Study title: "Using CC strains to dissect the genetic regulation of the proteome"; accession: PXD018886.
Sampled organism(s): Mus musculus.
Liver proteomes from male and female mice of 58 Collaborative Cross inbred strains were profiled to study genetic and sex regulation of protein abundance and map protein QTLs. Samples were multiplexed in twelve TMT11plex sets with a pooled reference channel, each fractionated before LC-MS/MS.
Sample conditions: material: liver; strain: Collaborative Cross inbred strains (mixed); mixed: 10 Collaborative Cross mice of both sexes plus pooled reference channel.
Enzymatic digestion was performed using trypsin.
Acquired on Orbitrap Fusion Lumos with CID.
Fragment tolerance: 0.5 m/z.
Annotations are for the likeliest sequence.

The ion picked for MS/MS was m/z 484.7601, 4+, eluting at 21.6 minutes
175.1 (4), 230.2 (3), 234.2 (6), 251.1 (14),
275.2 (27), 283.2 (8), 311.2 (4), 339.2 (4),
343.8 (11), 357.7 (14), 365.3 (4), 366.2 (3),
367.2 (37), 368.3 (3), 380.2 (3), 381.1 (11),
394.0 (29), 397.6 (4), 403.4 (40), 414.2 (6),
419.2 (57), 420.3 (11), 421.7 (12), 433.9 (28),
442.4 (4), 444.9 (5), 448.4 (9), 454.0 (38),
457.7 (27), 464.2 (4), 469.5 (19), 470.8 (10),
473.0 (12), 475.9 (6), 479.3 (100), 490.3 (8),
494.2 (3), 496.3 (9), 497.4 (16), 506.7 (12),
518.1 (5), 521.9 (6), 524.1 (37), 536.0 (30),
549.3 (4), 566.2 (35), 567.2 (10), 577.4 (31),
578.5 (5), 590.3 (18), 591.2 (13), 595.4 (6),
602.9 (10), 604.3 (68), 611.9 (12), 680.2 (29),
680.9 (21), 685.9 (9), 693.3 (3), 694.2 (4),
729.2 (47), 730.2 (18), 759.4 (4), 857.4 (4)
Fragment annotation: [(175.1, "y1"), (339.2, "a1"), (357.7, "b4^2 or b7^3"), (367.2, "b1"), (368.3, "b1 M+1"), (403.4, "b8^3"), (419.2, "y3"), (420.3, "y3 M+1"), (421.7, "b5^2"), (433.9, "y6^2"), (454.0, "y10^3"), (457.7, "b9^3"), (464.2, "b2"), (479.3, "b6^2"), (490.3, "y7^2"), (506.7, "b10^3"), (524.1, "y12^3"), (536.0, "b7^2"), (566.2, "y4"), (567.2, "y4 M+1"), (577.4, "b3"), (578.5, "b3 M+1"), (602.9, "y9-H2O^2"), (604.3, "b8^2"), (611.9, "y9^2"), (680.2, "y10^2"), (685.9, "b9^2"), (729.2, "y5"), (730.2, "y5 M+1"), (759.4, "b10^2")]
Putative peptide: (+229.16)-HPLHQDLHYFPFR (confidence 99%)
Theoretical neutral mass: 1935.0107 Da
Error: +0.3 ppm
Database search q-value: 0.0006
Protein's organism: Mus musculus